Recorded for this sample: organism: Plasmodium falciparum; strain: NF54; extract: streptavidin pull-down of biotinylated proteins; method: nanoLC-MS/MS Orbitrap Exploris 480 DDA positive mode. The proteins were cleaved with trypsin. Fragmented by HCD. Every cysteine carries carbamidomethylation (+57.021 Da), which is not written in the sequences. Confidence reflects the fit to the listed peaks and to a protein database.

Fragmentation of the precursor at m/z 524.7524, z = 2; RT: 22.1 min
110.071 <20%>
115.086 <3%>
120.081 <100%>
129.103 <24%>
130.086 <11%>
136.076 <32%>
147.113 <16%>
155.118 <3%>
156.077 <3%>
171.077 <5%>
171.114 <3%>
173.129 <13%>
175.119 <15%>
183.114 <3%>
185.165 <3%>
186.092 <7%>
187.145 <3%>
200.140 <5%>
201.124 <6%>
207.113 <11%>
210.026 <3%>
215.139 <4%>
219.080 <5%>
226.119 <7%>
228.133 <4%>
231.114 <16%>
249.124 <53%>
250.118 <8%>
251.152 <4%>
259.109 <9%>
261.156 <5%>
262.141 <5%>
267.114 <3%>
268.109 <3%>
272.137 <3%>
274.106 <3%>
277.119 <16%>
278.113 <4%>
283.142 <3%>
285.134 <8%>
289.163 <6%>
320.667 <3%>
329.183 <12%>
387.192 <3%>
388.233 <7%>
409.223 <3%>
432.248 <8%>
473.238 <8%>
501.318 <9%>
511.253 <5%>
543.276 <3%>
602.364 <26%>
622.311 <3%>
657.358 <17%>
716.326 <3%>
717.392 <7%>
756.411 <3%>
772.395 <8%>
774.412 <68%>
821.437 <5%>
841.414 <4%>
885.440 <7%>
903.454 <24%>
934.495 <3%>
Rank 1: EFDPQGLDK
Conf.: 99%
Modified residues: none; Elemental formula: C46H69N11O17; Backbone bonds with an ion: 5 of 8; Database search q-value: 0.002; Precursor neutral mass: 1047.490 Da
Ion assignments:
mz,ion
147.11,y1+
262.14,y2+
432.25,y4+
657.36,y6+
329.18,y6++
277.12,b2+
129.10,y1-H2O+
130.09,y1-NH3+
543.28,y5-NH3+
320.67,y6-NH3++
259.11,b2-H2O+
249.12,a2+
283.14,PQG internal
511.25,PQGLD internal
120.08,F immonium